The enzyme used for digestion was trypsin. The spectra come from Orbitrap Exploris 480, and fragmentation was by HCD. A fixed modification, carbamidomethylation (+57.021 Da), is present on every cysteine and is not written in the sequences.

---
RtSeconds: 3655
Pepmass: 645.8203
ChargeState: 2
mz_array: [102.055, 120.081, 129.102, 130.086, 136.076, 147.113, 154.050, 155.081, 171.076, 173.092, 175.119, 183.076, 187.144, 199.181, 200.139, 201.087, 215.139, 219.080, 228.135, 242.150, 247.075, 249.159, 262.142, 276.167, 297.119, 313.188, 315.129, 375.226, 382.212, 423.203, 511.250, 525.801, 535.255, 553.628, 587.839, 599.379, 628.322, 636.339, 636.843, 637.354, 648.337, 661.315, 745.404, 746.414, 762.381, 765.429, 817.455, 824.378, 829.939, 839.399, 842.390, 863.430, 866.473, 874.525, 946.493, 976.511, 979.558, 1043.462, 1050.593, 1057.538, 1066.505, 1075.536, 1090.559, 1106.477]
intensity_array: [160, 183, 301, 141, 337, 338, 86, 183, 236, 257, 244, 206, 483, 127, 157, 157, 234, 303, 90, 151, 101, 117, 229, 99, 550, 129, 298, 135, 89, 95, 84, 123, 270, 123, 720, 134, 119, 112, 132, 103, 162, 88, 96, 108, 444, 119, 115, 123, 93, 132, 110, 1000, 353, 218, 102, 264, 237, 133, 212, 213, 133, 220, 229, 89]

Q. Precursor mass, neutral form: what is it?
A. The neutral mass is 1289.626 Da, from (m/z − 1.00728) × 2.

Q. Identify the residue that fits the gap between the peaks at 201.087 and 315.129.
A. A residue mass of 114.043, that of asparagine (N), matches the observed gap of 114.042.

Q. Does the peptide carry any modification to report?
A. The answer is no.

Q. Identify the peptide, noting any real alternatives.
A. EANLTNLCIDK - 0.99

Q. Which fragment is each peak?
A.
- 147.113: y1
- 262.142: y2
- 375.226: y3
- 535.255: y4
- 648.337: y5
- 762.381: y6
- 863.430: y7
- 976.511: y8
- 1090.559: y9
- 201.087: b2
- 315.129: b3
- 129.102: y1-H2O
- 130.086: y1-NH3
- 183.076: b2-H2O
- 297.119: b3-H2O
- 511.250: b5-H2O
- 102.055: a1
- 173.092: a2

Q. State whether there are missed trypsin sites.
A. It has none.

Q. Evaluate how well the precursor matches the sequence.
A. theoretical_mz=645.8216; error=-1.9 ppm.

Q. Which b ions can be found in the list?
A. b2 and b3.